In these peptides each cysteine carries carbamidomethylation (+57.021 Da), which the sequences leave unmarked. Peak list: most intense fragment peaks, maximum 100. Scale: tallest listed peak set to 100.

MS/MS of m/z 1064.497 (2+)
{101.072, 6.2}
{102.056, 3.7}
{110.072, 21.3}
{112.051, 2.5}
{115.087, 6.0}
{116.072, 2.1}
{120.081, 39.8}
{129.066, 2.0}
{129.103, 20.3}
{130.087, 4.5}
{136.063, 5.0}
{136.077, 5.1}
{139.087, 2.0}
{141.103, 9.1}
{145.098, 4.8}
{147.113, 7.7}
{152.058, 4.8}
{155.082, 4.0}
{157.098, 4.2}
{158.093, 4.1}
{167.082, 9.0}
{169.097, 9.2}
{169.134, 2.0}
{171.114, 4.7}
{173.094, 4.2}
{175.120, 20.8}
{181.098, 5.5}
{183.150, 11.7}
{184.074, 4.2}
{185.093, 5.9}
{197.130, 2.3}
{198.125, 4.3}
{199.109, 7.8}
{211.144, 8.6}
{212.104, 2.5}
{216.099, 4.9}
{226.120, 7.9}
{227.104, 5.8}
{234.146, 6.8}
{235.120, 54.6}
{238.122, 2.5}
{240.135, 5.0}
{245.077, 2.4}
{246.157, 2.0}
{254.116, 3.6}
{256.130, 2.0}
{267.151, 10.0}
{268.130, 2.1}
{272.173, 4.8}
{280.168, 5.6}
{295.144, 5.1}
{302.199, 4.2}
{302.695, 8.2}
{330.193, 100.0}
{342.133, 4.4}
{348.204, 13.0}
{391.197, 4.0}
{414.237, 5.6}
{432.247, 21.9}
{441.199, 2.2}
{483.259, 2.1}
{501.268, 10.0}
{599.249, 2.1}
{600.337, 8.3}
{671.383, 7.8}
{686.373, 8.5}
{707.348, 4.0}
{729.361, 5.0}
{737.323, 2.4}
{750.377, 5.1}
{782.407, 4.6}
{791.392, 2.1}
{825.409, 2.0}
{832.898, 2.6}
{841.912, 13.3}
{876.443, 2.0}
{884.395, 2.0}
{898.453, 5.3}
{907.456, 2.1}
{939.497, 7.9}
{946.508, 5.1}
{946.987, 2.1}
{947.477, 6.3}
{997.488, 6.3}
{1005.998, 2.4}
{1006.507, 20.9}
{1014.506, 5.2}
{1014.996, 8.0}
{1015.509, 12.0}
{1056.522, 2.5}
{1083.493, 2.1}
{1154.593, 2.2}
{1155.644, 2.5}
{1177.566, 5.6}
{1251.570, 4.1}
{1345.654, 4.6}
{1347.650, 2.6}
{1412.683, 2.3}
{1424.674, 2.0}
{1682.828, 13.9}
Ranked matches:
- HPLPSAGESHAFQAVS(+79.97)PTSK	secure
PTMs: phosphorylation on S16 | Explained intensity: 59% | Backbone bonds with an ion: 6 of 19 | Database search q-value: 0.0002 | From protein: FKH1 (NCU00019, Q7RY86) | Neutral mass: 2126.979 Da | Residues whose order the peaks leave open: H1-P2, P4-V15, P17-T18
Peak assignments: b3-H2O at 330.193, b2 at 235.120, imm F at 120.081, y4 at 432.247, imm H at 110.072, y1-H2O at 129.103, y17-H3PO4 at 1682.828, y17-H3PO4++ at 841.912, b3 at 348.204, p-H3PO4++ at 1015.509, internal PL-CO at 183.150, y5-H3PO4 at 501.268, internal PS-H2O at 167.082, internal PL at 211.144, y6-H3PO4 at 600.337, internal PT at 199.109, y1 at 147.113, y2 at 234.146, imm Q at 101.072, internal PS at 185.093, y4-H2O at 414.237, internal PT-H2O at 181.098, y18-H3PO4++ at 898.453, y9-H3PO4 at 946.508, internal SAG at 216.099, internal AV at 171.114, y1-NH3 at 130.087, internal PS-CO at 157.098, imm E at 102.056, internal PSA-H2O at 238.122, b14-H2O at 1412.683, y11-H3PO4 at 1154.593, y5 at 599.249, y19-H3PO4++ at 946.987, internal PSA at 256.130, internal AG at 129.066

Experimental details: Species sampled: Neurospora crassa. Proteolytic enzyme: trypsin. The mass spectrometer was Q Exactive.